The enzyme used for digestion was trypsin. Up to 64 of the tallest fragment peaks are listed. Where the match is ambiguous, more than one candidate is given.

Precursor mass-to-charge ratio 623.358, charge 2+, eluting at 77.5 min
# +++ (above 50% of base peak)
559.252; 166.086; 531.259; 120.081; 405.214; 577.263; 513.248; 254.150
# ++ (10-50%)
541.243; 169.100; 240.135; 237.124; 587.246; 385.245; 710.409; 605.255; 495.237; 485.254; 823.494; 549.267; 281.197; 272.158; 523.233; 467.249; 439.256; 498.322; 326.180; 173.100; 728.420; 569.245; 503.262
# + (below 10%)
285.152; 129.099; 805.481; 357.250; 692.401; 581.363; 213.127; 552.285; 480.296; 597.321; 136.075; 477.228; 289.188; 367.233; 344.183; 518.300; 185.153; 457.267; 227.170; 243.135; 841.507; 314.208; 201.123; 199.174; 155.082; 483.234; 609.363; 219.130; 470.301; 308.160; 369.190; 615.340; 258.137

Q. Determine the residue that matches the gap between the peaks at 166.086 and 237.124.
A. That is a gap of 71.038, so it matches alanine (A) (residue mass 71.037).

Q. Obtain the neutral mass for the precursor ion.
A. A neutral mass of 1244.701 Da follows from (m/z − 1.00728) × 2.

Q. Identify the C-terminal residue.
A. That is phenylalanine (F).

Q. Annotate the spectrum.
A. y1 166.086 | immonium F 120.081 | y4 405.214 | b3-H2O 254.150 | int(PAA) 240.135 | y2 237.124 | b4 385.245 | b7-H2O 710.409 | b8-H2O 823.494 | b3 272.158 | b5 498.322 | b7 728.420 | a4 357.250 | b4-H2O 367.233 | int(IET) 344.183 | y5 518.300 | int(LIET) 457.267 | b8 841.507 | int(TVL) 314.208 | b2-H2O 155.082 | b6-H2O 609.363 | y3 308.160

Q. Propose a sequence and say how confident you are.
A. ATVLIETLPAAF - 99%

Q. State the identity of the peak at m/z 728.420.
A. m/z 728.420 = b7; the first 7 residues (ATVLIET), charge 1+.

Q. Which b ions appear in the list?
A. b3, b4, b5, b7 and b8.

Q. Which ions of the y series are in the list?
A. y1, y2, y3, y4 and y5.